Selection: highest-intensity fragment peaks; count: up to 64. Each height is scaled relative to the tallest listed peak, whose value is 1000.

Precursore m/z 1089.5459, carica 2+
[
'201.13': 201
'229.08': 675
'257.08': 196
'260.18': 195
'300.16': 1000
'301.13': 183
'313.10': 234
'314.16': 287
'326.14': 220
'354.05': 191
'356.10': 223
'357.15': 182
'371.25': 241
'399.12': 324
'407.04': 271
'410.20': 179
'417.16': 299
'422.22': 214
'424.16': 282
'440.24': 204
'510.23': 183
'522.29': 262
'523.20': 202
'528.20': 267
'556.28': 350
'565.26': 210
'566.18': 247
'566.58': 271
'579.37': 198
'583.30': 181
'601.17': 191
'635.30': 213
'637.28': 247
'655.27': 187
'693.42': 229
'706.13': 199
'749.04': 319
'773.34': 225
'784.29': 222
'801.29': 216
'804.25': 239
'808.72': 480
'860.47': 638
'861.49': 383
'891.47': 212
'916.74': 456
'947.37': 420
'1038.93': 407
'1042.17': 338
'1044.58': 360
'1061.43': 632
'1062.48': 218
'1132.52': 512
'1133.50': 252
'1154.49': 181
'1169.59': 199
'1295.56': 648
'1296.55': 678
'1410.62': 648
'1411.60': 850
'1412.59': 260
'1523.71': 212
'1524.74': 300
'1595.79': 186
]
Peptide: VEAVGQALDYANSPQAFLER
Confidence: confident
Monoisotopic mass: 2177.0753 Da; Error: +0.9 ppm; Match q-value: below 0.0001; Source protein: Mg-protoporphyrin IX chelatase (Tery_4967, Q10V43); Position in protein: 225-244; Protein's organism: Trichodesmium erythraeum; Order not shown by the fragments: V1-E2, G5-A7, P14-Q15, A16-F17, L18-R20
Annotated peaks:
[
'201.13': 201 = a2
'229.08': 675 = b2
'257.08': 196 = unassigned
'260.18': 195 = unassigned
'300.16': 1000 = b3
'301.13': 183 = unassigned
'313.10': 234 = unassigned
'314.16': 287 = unassigned
'326.14': 220 = unassigned
'354.05': 191 = unassigned
'356.10': 223 = unassigned
'357.15': 182 = unassigned
'371.25': 241 = a4
'399.12': 324 = b4
'407.04': 271 = unassigned
'410.20': 179 = unassigned
'417.16': 299 = y3
'422.22': 214 = unassigned
'424.16': 282 = unassigned
'440.24': 204 = unassigned
'510.23': 183 = unassigned
'522.29': 262 = unassigned
'523.20': 202 = unassigned
'528.20': 267 = unassigned
'556.28': 350 = a6
'565.26': 210 = unassigned
'566.18': 247 = b6-H2O
'566.58': 271 = unassigned
'579.37': 198 = unassigned
'583.30': 181 = unassigned
'601.17': 191 = unassigned
'635.30': 213 = y5
'637.28': 247 = b7-H2O
'655.27': 187 = b7
'693.42': 229 = unassigned
'706.13': 199 = unassigned
'749.04': 319 = unassigned
'773.34': 225 = unassigned
'784.29': 222 = unassigned
'801.29': 216 = unassigned
'804.25': 239 = unassigned
'808.72': 480 = unassigned
'860.47': 638 = y7
'861.49': 383 = y7 iso1
'891.47': 212 = unassigned
'916.74': 456 = unassigned
'947.37': 420 = y8
'1038.93': 407 = unassigned
'1042.17': 338 = unassigned
'1044.58': 360 = unassigned
'1061.43': 632 = y9
'1062.48': 218 = y9 iso1
'1132.52': 512 = y10
'1133.50': 252 = y10 iso1
'1154.49': 181 = unassigned
'1169.59': 199 = unassigned
'1295.56': 648 = y11
'1296.55': 678 = unassigned
'1410.62': 648 = y12
'1411.60': 850 = unassigned
'1412.59': 260 = unassigned
'1523.71': 212 = y13
'1524.74': 300 = unassigned
'1595.79': 186 = unassigned
]

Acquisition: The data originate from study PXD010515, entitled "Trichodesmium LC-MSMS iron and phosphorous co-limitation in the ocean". The biological material was derived from Trichodesmium erythraeum IMS101. Experimental condition: strain: IMS101. The peptides result from digestion with trypsin. The data come from Orbitrap Fusion. Fragment m/z values are accurate only to about 0.5.